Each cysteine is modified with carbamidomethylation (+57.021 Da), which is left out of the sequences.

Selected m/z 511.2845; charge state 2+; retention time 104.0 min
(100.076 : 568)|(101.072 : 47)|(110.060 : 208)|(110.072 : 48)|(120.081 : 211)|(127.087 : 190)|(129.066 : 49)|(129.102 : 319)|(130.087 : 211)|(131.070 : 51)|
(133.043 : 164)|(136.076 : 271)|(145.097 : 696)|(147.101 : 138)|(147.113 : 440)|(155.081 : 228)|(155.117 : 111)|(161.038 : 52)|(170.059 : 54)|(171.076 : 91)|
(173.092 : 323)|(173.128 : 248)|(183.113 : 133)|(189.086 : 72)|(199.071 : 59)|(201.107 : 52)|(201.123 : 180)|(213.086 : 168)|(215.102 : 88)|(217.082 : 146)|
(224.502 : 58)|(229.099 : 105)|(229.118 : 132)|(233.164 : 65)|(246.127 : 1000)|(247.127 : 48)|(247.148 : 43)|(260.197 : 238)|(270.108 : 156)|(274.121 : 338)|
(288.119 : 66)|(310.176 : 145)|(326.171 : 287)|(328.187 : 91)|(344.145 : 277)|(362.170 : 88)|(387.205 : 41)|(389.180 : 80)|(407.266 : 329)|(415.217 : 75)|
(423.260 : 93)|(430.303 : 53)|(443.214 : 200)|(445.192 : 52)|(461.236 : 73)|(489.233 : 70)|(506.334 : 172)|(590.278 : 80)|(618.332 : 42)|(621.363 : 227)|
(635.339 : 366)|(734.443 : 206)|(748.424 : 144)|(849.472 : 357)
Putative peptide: ATDLDVFLK (prob. 99%)
Elemental formula: C47H76N10O15; Monoisotopic mass: 1020.5492 Da; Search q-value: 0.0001; Order not fixed by the main ion series: A1-T2
Identified fragments:
Imm-F	120.08
y1-H2O	129.10
y1-NH3	130.09
a2	145.10
y1	147.11
b2-H2O	155.08
b2	173.09
y2	260.20
b3-H2O	270.11
b3	288.12
int. LDV	328.19
int. DLD	344.15
int. DVF	362.17
y3	407.27
int. DLDV	443.21
int. TDLD	445.19
y4	506.33
y5	621.36
y6	734.44
y7	849.47

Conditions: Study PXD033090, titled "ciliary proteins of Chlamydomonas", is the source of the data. The sample material stems from Chlamydomonas reinhardtii. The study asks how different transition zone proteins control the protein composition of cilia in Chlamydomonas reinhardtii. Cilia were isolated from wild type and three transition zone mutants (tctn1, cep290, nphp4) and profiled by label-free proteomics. The sample: strain: 21gr (CC-1690, mt+); genotype: wild type; material: cilia. Protease used: trypsin. Acquisition: HCD on Q Exactive HF.